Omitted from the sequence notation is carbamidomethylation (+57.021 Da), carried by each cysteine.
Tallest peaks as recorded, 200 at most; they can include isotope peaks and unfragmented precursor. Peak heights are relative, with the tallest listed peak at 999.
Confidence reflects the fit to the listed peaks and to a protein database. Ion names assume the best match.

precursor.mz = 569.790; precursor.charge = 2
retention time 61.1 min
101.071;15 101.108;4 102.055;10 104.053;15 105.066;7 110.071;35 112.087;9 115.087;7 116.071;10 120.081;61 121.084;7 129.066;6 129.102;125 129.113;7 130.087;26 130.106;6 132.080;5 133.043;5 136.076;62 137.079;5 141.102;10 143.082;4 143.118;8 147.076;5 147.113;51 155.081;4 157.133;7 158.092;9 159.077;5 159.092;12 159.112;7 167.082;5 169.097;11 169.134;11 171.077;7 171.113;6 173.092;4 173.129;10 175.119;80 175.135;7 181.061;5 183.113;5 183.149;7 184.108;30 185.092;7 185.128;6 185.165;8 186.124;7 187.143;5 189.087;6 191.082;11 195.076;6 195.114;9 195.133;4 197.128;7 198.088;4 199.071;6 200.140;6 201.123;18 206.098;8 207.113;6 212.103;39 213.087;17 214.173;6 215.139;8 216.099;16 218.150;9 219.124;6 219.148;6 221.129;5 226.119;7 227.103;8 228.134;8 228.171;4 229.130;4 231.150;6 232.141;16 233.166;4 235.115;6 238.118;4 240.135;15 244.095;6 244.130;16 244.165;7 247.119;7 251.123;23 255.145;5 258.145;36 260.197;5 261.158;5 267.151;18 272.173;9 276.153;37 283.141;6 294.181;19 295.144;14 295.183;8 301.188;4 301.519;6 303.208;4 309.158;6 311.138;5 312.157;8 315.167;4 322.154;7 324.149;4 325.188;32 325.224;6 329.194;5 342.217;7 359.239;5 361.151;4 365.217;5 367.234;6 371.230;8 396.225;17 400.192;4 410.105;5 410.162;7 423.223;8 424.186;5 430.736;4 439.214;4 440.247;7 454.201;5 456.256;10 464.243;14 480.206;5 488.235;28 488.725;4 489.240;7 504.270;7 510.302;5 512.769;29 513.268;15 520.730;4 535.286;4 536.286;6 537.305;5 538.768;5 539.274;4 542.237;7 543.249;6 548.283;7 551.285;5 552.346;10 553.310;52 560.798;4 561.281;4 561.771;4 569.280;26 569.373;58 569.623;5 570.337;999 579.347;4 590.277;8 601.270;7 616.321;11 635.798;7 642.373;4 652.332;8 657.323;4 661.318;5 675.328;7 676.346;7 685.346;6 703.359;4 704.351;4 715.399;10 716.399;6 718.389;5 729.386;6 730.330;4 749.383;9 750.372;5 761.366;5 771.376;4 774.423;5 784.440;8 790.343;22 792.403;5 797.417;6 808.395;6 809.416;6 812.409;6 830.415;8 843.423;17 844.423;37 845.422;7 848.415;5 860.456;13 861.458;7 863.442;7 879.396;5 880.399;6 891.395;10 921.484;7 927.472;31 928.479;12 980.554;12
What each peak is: 101.11 -> imm K, 102.06 -> imm E, 129.10 -> y1-H2O, 130.09 -> y1-NH3, 130.11 -> y1-H2O isotope, 147.11 -> y1, 184.11 -> a2, 195.08 -> b2-NH3, 212.10 -> b2, 258.15 -> y2-H2O, 276.15 -> y2, 309.16 -> b3, 312.16 -> PDV internal, 325.22 -> VKP internal, 424.19 -> b4, 440.25 -> PDVK internal, 464.24 -> y8²⁺, 488.24 -> y4, 489.24 -> y4 isotope, 512.77 -> y9²⁺, 513.27 -> y9²⁺ isotope, 537.31 -> PPDVK internal, 561.28 -> precursor-NH3²⁺, 616.32 -> y5, 652.33 -> PDVKPD internal, 715.40 -> y6, 716.40 -> y6 isotope, 812.41 -> y7-H2O, 830.42 -> y7, 927.47 -> y8, 928.48 -> y8 isotope
Putative peptide: NPPDVKPDEK (very high, 99%)
Elemental formula: C49H79N13O18
Calculated monoisotopic mass: 1137.5666 Da
Intensity explained: 19%
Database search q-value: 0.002
Observed mass: 1137.565 Da
Peptide ends: one end was not made by the enzyme
Residues whose order the peaks leave open: P7-D8

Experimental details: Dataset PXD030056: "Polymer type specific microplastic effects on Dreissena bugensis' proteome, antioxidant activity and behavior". The origin of the sample is Dreissena rostriformis bugensis. Proteolysis: trypsin. The instrument was Q Exactive HF-X.